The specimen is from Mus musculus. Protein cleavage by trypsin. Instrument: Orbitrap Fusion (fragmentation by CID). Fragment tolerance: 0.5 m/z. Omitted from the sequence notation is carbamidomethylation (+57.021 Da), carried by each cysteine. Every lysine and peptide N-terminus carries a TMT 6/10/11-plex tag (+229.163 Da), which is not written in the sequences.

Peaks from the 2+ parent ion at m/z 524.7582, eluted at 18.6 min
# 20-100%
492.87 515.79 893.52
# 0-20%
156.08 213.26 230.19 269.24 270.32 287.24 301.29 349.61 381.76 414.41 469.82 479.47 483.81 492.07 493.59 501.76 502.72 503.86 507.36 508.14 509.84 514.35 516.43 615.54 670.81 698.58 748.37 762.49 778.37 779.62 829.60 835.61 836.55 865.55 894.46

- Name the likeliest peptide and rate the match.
  1. ALSNM(ox)MH [99%]

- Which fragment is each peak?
  156.08 is y(1) | 287.24 is y(2) | 414.41 is b(2) | 615.54 is b(4) | 762.49 is b(5) | 893.52 is b(6) | 865.55 is a(6) | 515.79 is precursor-H2O++ | 894.46 is b(6) isotope

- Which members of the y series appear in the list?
  y1 and y2.